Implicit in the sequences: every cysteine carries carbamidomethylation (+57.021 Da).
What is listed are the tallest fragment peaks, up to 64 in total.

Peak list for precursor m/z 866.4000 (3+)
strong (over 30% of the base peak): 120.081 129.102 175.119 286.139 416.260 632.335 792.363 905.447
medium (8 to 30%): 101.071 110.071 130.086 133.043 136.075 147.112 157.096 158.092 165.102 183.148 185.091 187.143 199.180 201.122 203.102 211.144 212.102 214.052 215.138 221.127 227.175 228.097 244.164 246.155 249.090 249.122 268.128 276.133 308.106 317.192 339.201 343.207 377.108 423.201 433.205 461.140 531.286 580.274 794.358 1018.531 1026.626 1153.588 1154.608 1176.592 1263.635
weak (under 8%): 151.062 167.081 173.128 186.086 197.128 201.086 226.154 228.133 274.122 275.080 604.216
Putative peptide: TTTFFQFCNADSGTLLCTDVAAR isolated at M+1
Estimated confidence: 90%
Other possibilities: nothing close
Modified residues: only the fixed ones | Elemental formula: C111H170N30O38S2 | Monoisotopic mass: 2595.1734 Da | Share of listed intensity explained: 69% | Source protein: ATP-dependent RNA helicase DDX18 (DDX18, Q9NVP1) | Protein's organism: Homo sapiens | Observed mass: 2596.178 Da (M+1 peak)
Ions assigned: imm. Q = 101.071 | imm. F = 120.081 | imm. C(cam) = 133.043 | y1-NH3 = 158.092 | y1 = 175.119 | b2-H2O = 185.091 | int. NA = 186.086 | int. TL-CO = 187.143 | int. TL-H2O = 197.128 | int. LL-CO = 199.180 | b2 = 203.102 | int. TL = 215.138 | int. TF-CO = 221.127 | int. LL = 227.175 | y2 = 246.155 | int. TF = 249.122 | int. LC = 274.122 | int. CN = 275.080 | int. FQ = 276.133 | b3-H2O = 286.139 | int. FC = 308.106 | y3 = 317.192 | int. CTD = 377.108 | y4 = 416.260 | int. FFQ = 423.201 | b4-H2O = 433.205 | int. CNAD = 461.140 | y5 = 531.286 | b5-H2O = 580.274 | y6 = 632.335 | y7 = 792.363 | y8 = 905.447 | y9 = 1018.531 | y11 = 1176.592 | y12 = 1263.635

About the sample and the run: Organism(s): Homo sapiens. Digestion enzyme: trypsin. Fragmentation was carried out by HCD.